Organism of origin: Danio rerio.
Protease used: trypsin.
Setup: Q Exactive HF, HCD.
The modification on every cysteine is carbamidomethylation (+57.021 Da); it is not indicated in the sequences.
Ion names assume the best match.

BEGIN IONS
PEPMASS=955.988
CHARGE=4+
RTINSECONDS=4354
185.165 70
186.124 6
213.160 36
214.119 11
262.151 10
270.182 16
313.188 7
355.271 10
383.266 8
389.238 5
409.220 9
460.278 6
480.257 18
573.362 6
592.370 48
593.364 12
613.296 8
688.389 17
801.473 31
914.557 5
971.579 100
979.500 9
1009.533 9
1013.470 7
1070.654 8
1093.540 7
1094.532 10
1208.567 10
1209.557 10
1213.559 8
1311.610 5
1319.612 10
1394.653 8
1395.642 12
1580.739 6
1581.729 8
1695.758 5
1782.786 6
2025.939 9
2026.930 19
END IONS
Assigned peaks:
y2 +SR 262.151
y3 +F 409.220
y4 +A 480.257
y9 979.500
y10 +N 1093.540
y11 +D 1208.567
y12 +W 1394.653
y13 +W 1580.739
y13 isotope 1581.729
Sequence: QIRNMVIFRNVVNGQPLFNWWDNGNSQIAFSR (prob. 0.90)
Modified residues: none
Formula: C172H258N52O46S
Intensity explained: 14%
Bonds covered: 8 of 31
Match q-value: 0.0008
Source protein: Alpha-amylase (amy2al2, Q6DHR7)
Protein positions: 406-437
Taxon: Danio rerio
Neutral mass: 3819.923 Da
Order taken from the database: Q1-N19, G24-I28, S31-R32